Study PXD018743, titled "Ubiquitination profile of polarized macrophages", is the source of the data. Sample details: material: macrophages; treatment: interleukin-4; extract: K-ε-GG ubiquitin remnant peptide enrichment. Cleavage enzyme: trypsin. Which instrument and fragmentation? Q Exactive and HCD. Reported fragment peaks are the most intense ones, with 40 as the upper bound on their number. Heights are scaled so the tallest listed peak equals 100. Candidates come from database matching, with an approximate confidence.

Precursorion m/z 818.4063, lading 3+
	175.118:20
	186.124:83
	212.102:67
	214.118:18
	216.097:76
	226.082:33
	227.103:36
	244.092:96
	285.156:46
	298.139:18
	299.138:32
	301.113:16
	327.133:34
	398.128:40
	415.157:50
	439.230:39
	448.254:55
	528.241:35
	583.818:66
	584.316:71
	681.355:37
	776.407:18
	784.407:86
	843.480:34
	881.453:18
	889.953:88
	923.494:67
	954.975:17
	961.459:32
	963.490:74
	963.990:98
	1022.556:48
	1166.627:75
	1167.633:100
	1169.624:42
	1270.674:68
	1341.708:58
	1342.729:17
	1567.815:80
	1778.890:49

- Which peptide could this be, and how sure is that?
  NEGNIFPNPEATFVK[GG]EITYR
P(correct): 0.99

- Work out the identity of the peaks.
  y1 = 175.118; y3 = 439.230; y5 = 681.355; y6 = 923.494; y7 = 1022.556; y8 = 1169.624; y9 = 1270.674; y10 = 1341.708; y12 = 1567.815; y12 2+ = 784.407; y14 = 1778.890; y14 2+ = 889.953; y15 2+ = 963.490; b2 = 244.092; b3 = 301.113; b4 = 415.157; b5 = 528.241; y14-NH3 2+ = 881.453; y15-NH3 2+ = 954.975; b2-H2O = 226.082; b4-NH3 = 398.128; a2 = 216.097; internal PN = 212.102; internal PE = 227.103; internal GNI = 285.156; internal PEA = 298.139; y15 2+ isotope = 963.990